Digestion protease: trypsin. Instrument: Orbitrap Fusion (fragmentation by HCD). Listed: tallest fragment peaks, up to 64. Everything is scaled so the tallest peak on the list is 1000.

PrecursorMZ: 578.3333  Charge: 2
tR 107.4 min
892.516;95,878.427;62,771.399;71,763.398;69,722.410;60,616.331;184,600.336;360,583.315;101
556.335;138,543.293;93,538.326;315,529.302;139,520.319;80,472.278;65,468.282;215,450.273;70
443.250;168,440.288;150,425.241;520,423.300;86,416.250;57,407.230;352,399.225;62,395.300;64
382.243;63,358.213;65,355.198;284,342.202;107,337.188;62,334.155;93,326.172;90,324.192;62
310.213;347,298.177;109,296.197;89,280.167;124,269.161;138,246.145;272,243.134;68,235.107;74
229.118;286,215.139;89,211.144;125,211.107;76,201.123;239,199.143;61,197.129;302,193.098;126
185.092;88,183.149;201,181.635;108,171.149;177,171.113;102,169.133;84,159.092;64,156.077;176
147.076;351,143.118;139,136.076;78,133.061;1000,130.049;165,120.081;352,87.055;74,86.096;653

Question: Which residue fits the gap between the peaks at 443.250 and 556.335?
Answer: Delta = 113.085; match: leucine or isoleucine (L/I) (residue mass 113.084).

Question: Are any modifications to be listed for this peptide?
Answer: None to report.

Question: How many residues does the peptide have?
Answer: 11 residues.

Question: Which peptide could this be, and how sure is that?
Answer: EVLTLPSIGIN (prob. 99%)

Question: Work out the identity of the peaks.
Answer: 133.06 (y1+); 86.10 (imm L/I); 425.24 (b4-H2O+); 600.34 (y6+); 538.33 (b5-H2O+); 197.13 (internal LT-H2O); 229.12 (b2+); 355.20 (internal PSIG); 246.15 (y2+); 201.12 (a2+); 468.28 (internal PSIGI); 183.15 (internal LP-CO); 443.25 (b4+); 143.12 (internal IG-CO); 556.34 (b5+); 211.14 (internal LP); 280.17 (internal LPS-H2O); 298.18 (internal LPS); 342.20 (b3+); 171.11 (internal IG); 583.32 (y6-NH3+); 892.52 (b9-H2O+); 215.14 (internal LT); 185.09 (internal PS); 211.11 (b2-H2O+); 87.06 (imm N); 324.19 (b3-H2O+); 399.23 (y4-NH3+); 722.41 (b7-H2O+); 416.25 (y4+)

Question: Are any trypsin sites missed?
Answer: None.

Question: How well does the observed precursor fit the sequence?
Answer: m/z calculated: 578.3346. Resulting error: -2.3 ppm.

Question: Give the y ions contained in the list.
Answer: y1, y2, y4 and y6.

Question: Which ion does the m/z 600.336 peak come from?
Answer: m/z: 600.336 | Ion: y6+ | Description: the last 6 residues (PSIGIN), charge 1+